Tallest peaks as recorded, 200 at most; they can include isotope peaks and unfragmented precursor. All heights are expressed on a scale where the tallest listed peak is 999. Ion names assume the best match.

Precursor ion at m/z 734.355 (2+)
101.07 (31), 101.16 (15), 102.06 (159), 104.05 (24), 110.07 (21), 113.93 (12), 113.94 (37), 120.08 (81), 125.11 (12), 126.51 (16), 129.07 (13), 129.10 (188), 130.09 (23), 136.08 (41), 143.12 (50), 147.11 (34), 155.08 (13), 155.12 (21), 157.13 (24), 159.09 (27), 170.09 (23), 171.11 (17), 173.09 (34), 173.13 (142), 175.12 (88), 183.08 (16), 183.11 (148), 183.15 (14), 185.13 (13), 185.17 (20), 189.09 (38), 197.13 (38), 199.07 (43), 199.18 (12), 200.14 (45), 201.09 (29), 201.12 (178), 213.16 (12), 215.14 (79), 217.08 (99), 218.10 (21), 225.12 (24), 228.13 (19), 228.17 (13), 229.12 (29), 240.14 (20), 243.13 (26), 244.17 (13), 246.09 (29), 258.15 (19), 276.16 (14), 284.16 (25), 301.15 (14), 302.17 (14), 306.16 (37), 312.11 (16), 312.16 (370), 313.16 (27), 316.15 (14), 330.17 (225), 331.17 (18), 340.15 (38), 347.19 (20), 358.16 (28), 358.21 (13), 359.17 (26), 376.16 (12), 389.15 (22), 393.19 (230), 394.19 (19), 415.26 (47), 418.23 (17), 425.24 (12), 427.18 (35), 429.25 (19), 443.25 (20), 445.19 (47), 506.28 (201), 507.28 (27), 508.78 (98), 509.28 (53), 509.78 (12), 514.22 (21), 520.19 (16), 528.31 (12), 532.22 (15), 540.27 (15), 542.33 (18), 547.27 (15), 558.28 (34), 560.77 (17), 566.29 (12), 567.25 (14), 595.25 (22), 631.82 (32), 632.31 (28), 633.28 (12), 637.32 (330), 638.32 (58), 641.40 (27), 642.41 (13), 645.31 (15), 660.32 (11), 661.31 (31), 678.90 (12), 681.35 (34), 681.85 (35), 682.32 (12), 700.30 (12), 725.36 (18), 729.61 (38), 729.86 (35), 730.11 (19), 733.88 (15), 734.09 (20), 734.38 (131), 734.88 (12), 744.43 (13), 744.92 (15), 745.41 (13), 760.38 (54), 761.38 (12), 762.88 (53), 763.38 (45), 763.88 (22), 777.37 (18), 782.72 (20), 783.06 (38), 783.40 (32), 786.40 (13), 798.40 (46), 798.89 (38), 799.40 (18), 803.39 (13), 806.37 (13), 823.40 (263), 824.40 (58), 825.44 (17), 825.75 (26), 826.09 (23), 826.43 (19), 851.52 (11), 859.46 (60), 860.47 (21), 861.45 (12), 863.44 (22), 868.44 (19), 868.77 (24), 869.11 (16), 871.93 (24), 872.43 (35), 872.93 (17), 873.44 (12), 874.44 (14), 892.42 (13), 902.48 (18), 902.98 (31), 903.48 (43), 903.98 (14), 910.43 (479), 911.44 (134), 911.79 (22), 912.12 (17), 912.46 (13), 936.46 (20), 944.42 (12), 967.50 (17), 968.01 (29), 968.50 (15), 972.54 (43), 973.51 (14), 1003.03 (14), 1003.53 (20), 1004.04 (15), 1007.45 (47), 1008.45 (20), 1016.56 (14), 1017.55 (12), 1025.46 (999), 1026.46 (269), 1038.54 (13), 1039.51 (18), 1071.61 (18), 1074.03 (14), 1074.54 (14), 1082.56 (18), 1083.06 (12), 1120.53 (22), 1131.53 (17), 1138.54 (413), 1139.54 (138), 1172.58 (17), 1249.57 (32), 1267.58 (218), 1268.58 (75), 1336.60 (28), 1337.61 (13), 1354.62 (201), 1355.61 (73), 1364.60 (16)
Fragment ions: {"1025.46": "y8", "910.43": "y7", "1138.54": "y9", "312.16": "b3-H2O", "637.32": "y5", "1026.46": "y8 M+1", "823.40": "y6", "393.19": "y3", "330.17": "b3", "1267.58": "y10", "506.28": "y4", "1354.62": "y11", "201.12": "b2", "102.06": "immonium E", "183.11": "b2-H2O", "173.13": "a2", "1139.54": "y9 M+1", "911.44": "y7 M+1", "217.08": "int(SE)", "175.12": "y1", "215.14": "int(EI-CO)", "1268.58": "y10 M+1", "1355.61": "y11 M+1", "824.40": "y6 M+1", "638.32": "y5 M+1", "445.19": "int(SEID)", "415.26": "a4", "1007.45": "y8-H2O", "199.07": "int(SE-H2O)", "340.15": "int(EID-H2O)", "189.09": "int(SE-CO)", "306.16": "y2", "558.28": "b5", "1249.57": "y10-H2O", "229.12": "int(ID)", "358.16": "int(EID)", "1336.60": "y11-H2O", "313.16": "b3-H2O M+1", "507.28": "y4 M+1", "159.09": "immonium W", "243.13": "int(EI)", "225.12": "int(EI-H2O)", "104.05": "immonium M", "1120.53": "y9-H2O", "389.15": "int(DSW)", "1008.45": "y8-H2O M+1", "443.25": "b4", "394.19": "y3 M+1", "725.36": "precursor-H2O^2", "331.17": "b3 M+1", "560.77": "y9-H2O^2", "520.19": "int(DSWM)", "540.27": "b5-H2O", "645.31": "b6", "302.17": "a3", "316.15": "int(IDS)", "1337.61": "y11-H2O M+1", "892.42": "y7-H2O", "806.37": "y6-NH3", "425.24": "b4-H2O", "376.16": "y3-NH3", "944.42": "b8-H2O"}
What it could be: {"LSEIDSWMLSMR": "99%"}
Calculated monoisotopic mass: 1466.6898 Da; Explained intensity: 66%; Bonds covered: 11 of 11; From protein: ABC transporter ATPase subunit (MMP0272, Q6M0J8); Protein's organism: Methanococcus maripaludis
Probable co-eluting peptide: NMITGASQADAAVLVVNVDDAK, 3+, precursor 734.72. Ions: y1 147.11, b2 246.09, b3 359.17, y5 547.27, y6 661.31, y7 760.38, y8 859.46, y9 972.54, y10 1071.61

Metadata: Species in the dataset: Nitratidesulfovibrio vulgaris str. Hildenborough and Methanococcus maripaludis S2. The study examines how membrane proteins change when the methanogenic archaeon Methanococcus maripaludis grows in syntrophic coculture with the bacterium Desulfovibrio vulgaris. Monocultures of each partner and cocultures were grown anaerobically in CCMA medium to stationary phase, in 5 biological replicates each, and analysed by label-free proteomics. Sample details: treatment: monoculture; material: whole cells; medium: CCMA medium, anaerobic, 37 °C; time: stationary phase. Cleavage enzyme: trypsin. Spectra were acquired by HCD fragmentation; the instrument was Orbitrap Exploris 480.